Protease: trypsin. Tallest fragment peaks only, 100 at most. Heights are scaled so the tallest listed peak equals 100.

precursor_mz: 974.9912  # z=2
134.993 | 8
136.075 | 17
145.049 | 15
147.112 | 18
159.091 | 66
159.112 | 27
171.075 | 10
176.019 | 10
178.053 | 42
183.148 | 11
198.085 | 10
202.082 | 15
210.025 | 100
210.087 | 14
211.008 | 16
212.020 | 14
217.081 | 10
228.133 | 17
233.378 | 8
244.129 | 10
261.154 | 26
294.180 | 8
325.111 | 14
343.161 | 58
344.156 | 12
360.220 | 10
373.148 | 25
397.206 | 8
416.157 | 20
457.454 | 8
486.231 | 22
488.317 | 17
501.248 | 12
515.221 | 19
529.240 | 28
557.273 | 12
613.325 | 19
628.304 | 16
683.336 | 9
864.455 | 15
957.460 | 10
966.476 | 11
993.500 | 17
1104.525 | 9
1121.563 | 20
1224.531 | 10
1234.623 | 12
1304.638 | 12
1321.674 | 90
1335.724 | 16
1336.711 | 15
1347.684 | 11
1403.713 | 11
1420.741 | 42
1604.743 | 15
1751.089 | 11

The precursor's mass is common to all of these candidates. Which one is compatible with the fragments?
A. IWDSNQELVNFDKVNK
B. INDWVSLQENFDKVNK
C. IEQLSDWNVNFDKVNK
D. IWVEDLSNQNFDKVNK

Pick B, INDWVSLQENFDKVNK.

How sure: 99%
Fragment ions: 147.112 -> y1+, 159.091 -> immonium W, 228.133 -> b2+, 244.129 -> y2-NH3+, 261.154 -> y2+, 343.161 -> b3+, 360.220 -> y3+, 416.157 -> internal NDW, 488.317 -> y4+, 515.221 -> internal NDWV, 529.240 -> b4+, 628.304 -> b5+, 864.455 -> y7+, 966.476 -> precursor-NH3++, 993.500 -> y8+, 1104.525 -> y9-NH3+, 1121.563 -> y9+, 1234.623 -> y10+, 1304.638 -> y11-NH3+, 1321.674 -> y11+, 1403.713 -> y12-NH3+, 1420.741 -> y12+